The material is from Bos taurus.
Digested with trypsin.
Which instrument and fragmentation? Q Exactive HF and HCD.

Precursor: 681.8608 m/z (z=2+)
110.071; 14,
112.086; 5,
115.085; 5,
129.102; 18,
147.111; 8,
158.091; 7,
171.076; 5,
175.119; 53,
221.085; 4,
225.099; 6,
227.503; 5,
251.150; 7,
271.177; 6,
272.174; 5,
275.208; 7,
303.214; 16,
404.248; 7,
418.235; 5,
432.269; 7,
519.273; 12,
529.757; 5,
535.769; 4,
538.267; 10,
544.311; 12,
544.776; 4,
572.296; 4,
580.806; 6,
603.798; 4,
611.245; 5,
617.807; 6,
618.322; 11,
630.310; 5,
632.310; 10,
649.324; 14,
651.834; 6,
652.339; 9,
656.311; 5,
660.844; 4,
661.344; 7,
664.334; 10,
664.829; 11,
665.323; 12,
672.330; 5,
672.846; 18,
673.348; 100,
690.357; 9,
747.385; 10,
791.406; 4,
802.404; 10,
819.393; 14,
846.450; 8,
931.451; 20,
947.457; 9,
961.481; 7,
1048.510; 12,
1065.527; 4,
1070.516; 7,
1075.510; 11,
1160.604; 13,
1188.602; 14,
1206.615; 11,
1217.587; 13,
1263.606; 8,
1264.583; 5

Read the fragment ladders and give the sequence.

Given a precursor m/z of 681.8608 and a charge of 2+, the neutral mass equals 1361.707 Da.

y ions: C-terminus first, starting mass water plus a proton (19.018):
y1 175.119: +156.101 = R
y ion 544.311: +369.192 = a gap (residues unknown)
y ion 802.404: +258.093 = tentatively E + E
y ion 931.451: +129.047 = E
Mass difference, last y ion to MH+: 431.26 = a gap (residues unknown)

Start at 1.007 (a proton) and follow the b series from the N-terminus:
b ion 432.269: +431.262 = a gap (residues unknown)
b ion 690.357: +258.088 = tentatively E + E
b ion 819.393: +129.036 = E
b ion 947.457: +128.064 = Q
b ion 1075.510: +128.053 = Q
b ion 1188.602: +113.092 = L/I
Delta mass, final b ion to full peptide (MH+ minus water): 156.10 = R

From b 690.357, y 802.404 and the neutral mass: 129.04 = E

These singly charged ions give only part of the sequence: <431.262>EEEQQLR. I and L are not distinguished.

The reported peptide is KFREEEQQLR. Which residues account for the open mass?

- KFR: calculated 431.264, observed 431.262
The whole peptide comes to 1361.705 Da, against 1361.707 measured.

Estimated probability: 0.99
Peak labels: 112.086: imm. R-NH3 | 158.091: y1-NH3 | 175.119: y1 | 271.177: y2-NH3 | 432.269: b3 | 529.757: b8-NH3++ | 535.769: y8-NH3++ | 538.267: b8++ | 544.311: y4 | 617.807: y9++ | 672.846: p-H2O++ | 673.348: p-NH3++ | 690.357: b5 | 791.406: a6 | 802.404: y6 | 819.393: b6 | 931.451: y7 | 947.457: b7 | 1070.516: y8-NH3 | 1075.510: b8 | 1160.604: a9 | 1188.602: b9 | 1217.587: y9-NH3